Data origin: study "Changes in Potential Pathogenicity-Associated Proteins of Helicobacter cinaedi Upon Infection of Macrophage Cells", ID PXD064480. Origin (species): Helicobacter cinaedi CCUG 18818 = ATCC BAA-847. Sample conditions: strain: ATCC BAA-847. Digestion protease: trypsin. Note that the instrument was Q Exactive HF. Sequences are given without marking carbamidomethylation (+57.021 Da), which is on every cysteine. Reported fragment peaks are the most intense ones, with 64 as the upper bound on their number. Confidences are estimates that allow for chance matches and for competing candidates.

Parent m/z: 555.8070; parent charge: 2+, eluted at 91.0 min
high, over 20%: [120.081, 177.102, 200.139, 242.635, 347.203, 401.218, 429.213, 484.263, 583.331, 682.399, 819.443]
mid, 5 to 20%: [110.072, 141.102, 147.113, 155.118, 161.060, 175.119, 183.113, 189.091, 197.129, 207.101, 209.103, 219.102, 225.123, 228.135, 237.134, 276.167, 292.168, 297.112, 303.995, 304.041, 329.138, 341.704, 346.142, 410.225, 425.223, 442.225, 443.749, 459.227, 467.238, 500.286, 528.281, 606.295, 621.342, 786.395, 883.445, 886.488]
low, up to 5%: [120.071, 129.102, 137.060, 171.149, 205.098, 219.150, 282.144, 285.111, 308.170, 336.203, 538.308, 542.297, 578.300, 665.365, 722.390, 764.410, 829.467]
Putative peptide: [Gln->pyro-Glu]-QLGFVVHATR
Conf.: 0.99
Other contenders: none
Chemical formula: C51H79N15O13
Monoisotopic mass: 1109.5982 Da
Precursor error: +1.1 ppm
Matched intensity: 64%
Cleavages seen: 9 of 9
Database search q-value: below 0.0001
From protein: CheW-like protein (HCBAA847_2082, A0AAI8QHZ8)
Residues: 106-115
Taxon: Helicobacter cinaedi
Order taken from the database: none
Marked peaks: 110.072 immonium H; 120.081 immonium F; 175.119 y1; 177.102 int GF-CO; 197.129 a2; 205.098 int GF; 209.103 int HA; 225.123 b2; 237.134 int VH; 276.167 y2; 282.144 b3; 292.168 y5 2+; 308.170 int VHA; 336.203 int VVH; 341.704 y6 2+; 347.203 y3; 401.218 a4; 429.213 b4; 443.749 y8 2+; 467.238 y4-NH3; 484.263 y4; 500.286 y9 2+; 528.281 b5; 583.331 y5; 682.399 y6; 764.410 b7; 829.467 y7; 886.488 y8